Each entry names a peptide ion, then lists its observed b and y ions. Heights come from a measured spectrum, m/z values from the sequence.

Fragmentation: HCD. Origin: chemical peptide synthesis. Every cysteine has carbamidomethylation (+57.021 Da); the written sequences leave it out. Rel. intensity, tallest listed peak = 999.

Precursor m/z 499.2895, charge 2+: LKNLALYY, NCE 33
182.081 [999] [y1],
242.186 [97] [b2],
345.145 [536] [y2],
356.229 [97] [b3],
469.313 [73] [b4],
540.350 [390] [b5],
653.434 [414] [b6],
816.498 [122] [b7],
884.488 [24] [y7]

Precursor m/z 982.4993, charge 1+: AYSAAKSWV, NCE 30
235.108 [190] [b2],
304.166 [160] [y2],
322.140 [320] [b3],
391.198 [110] [y3],
393.177 [529] [b4],
464.214 [619] [b5],
519.293 [569] [y4],
590.330 [230] [y5],
592.309 [170] [b6],
679.341 [999] [b7],
748.399 [150] [y7],
865.420 [240] [b8]

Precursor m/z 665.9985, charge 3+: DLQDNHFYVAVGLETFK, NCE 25
147.113 [20] [y1],
229.118 [150] [b2],
294.181 [20] [y2],
357.177 [30] [b3],
395.229 [60] [y3],
397.226 [100] [y7^2+],
435.691 [30] [b7^2+],
482.279 [10] [y9^2+],
517.222 [120] [b8^2+],
524.271 [70] [y4],
566.757 [200] [b9^2+],
602.275 [180] [b10^2+],
637.356 [130] [y5],
694.377 [999] [y6],
723.306 [20] [b6],
762.896 [20] [y13^2+],
793.445 [430] [y7],
820.409 [180] [y14^2+],
864.483 [509] [y8],
870.374 [90] [b7],
884.439 [320] [y15^2+],
963.551 [120] [y9],
1033.437 [280] [b8],
1126.614 [40] [y10],
1132.506 [180] [b9],
1203.543 [270] [b10]

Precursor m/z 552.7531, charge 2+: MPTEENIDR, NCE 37
175.119 [450] [y1],
229.101 [50] [b2],
290.146 [90] [y2],
330.148 [90] [b3],
403.230 [70] [y3],
459.191 [10] [b4],
487.233 [290] [y8^2+],
517.273 [280] [y4],
646.315 [390] [y5],
775.358 [559] [y6],
876.406 [999] [y7],
973.458 [450] [y8]

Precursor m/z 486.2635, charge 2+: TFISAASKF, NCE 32
166.086 [90] [y1],
249.123 [999] [b2],
294.181 [350] [y2],
381.213 [280] [y3],
449.239 [10] [b4],
452.250 [190] [y4],
523.287 [230] [y5],
610.320 [819] [y6],
723.404 [719] [y7],
870.472 [30] [y8]

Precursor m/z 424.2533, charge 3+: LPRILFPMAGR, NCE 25
175.119 [20] [y1],
232.140 [40] [y2],
240.668 [20] [b4^2+],
266.139 [859] [y5^2+],
297.210 [60] [b5^2+],
303.178 [310] [y3],
339.673 [40] [y6^2+],
367.245 [20] [b3],
370.745 [40] [b6^2+],
419.271 [50] [b7^2+],
434.218 [360] [y4],
480.329 [110] [b4],
530.808 [20] [y9^2+],
531.271 [999] [y5],
579.334 [240] [y10^2+],
593.413 [519] [b5],
678.339 [40] [y6],
740.482 [569] [b6]

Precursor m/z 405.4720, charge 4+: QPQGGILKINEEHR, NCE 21
156.593 [12] [y2^2+],
175.119 [74] [y1],
221.114 [37] [y3^2+],
226.119 [12] [b2],
312.178 [123] [y2],
342.657 [25] [y5^2+],
346.861 [74] [y8^3+],
384.556 [111] [y9^3+],
399.199 [99] [y6^2+],
403.563 [123] [y10^3+],
422.570 [999] [y11^3+],
441.220 [62] [y3],
463.246 [234] [y7^2+],
465.256 [74] [y12^3+],
497.607 [62] [y13^3+],
519.788 [592] [y8^2+],
570.263 [37] [y4],
576.330 [86] [y9^2+],
604.841 [49] [y10^2+],
633.352 [37] [y11^2+],
684.306 [49] [y5],
697.381 [12] [y12^2+],
797.390 [25] [y6]